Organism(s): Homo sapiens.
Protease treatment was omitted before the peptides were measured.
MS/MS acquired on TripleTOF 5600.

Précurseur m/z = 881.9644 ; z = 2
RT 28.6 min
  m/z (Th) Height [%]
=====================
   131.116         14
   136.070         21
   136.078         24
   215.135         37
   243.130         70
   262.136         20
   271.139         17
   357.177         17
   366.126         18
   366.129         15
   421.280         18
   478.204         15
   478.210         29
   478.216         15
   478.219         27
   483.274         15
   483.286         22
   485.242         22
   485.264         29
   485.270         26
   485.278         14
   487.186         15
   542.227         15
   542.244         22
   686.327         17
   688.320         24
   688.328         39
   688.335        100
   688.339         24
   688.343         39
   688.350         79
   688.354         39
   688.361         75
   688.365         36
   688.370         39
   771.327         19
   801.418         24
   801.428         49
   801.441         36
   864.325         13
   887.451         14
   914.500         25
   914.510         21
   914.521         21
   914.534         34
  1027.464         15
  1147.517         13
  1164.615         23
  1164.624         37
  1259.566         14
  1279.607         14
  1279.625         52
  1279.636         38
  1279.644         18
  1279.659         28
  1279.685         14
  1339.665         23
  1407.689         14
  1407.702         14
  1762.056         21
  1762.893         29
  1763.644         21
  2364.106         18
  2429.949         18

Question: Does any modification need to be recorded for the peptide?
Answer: No, there is none to report.

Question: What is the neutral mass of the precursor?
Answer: Using (m/z − 1.00728) × 2, the mass is 1761.914 Da.

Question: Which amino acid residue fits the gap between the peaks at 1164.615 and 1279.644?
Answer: Gap of 115.029 observed, consistent with residue mass 115.027 for aspartate (D).

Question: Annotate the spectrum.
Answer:
  262.14 y2
  478.22 y4
  688.35 y6
  801.44 y7
  914.52 y8
  1164.62 y10
  1279.64 y11
  1407.70 y12
  243.13 b2
  686.33 b6
  215.14 a2
  357.18 LQD internal
  366.13 DSY internal
  542.24 PISED internal
  136.08 imm(Y)

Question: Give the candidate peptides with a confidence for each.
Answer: IELQDSYLLPISEDK [almost certain, 99%]

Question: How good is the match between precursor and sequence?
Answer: Calc. m/z 881.9591, error +6.0 ppm.

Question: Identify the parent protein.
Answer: Semaphorin-4A (SEMA4A, Q9H3S1), residues 154 to 168.

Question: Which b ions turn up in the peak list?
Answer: b2 and b6.